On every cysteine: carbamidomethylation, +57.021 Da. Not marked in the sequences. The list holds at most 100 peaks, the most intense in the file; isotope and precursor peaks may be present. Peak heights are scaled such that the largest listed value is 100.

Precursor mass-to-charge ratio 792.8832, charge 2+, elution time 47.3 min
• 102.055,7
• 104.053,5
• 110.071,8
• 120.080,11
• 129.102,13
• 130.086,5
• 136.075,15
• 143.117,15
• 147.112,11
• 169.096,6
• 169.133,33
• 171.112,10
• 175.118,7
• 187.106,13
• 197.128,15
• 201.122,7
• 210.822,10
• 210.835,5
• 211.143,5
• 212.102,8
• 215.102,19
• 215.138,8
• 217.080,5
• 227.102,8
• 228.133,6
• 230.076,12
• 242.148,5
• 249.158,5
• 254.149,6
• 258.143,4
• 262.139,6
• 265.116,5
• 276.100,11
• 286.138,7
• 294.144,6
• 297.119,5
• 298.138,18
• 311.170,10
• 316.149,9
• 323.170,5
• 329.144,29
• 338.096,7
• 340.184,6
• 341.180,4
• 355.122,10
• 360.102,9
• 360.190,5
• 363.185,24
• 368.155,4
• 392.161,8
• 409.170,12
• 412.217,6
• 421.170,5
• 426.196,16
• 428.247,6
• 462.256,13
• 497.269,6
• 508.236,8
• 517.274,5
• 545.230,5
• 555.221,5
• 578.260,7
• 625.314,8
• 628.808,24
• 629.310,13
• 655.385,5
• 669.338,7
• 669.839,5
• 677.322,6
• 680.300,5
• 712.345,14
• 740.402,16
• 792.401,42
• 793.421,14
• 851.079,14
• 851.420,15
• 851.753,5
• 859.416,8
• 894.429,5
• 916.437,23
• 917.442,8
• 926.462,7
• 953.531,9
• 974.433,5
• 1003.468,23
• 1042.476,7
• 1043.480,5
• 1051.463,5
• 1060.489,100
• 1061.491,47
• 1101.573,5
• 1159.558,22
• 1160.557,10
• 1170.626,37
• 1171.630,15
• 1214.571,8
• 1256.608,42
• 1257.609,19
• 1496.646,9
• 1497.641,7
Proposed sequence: VDNPVGSGFSYVTDK
ID confidence: high
Alternative assignments: -
Calculated mass: 1583.7468 Da | Explained intensity: 59% | Source protein: Retinoid-inducible serine carboxypeptidase (LOC116295736, A0A6P8I3Y2) | Position in protein: 110-124 | Measured neutral mass: 1583.752 Da | Termini: one end was not made by the enzyme
Fragment matches: {"120.08": "imm F", "129.10": "y1-H2O", "130.09": "y1-NH3", "136.08": "imm Y", "147.11": "y1", "169.13": "int(PV-CO)", "187.11": "a2", "197.13": "int(PV)", "201.12": "int(VT)", "212.10": "int(NP)", "215.10": "b2", "217.08": "int(TD)", "230.08": "int(DN)", "254.15": "int(PVG)", "262.14": "y2", "298.14": "int(VTD-H2O)", "311.17": "int(NPV)", "316.15": "int(VTD)", "329.14": "b3", "341.18": "int(PVGS)", "363.19": "y3", "409.17": "b4-NH3", "426.20": "b4", "462.26": "y4", "508.24": "b5-NH3", "625.31": "y5", "628.81": "y12²⁺", "629.31": "y12²⁺ 13C", "677.32": "y13-NH3²⁺", "712.35": "y6", "859.42": "y7", "916.44": "y8", "917.44": "y8 13C", "1003.47": "y9", "1042.48": "y10-H2O", "1043.48": "y10-H2O 13C", "1060.49": "y10", "1061.49": "y10 13C", "1159.56": "y11", "1160.56": "y11 13C", "1256.61": "y12", "1257.61": "y12 13C"}

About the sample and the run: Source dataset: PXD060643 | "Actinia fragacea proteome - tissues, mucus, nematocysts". The sample was prepared from Actinia fragacea. Sample details: extract: SDT buffer protein extract, trypsin digest. Enzyme: trypsin. Recorded with HCD fragmentation (instrument: Q Exactive HF).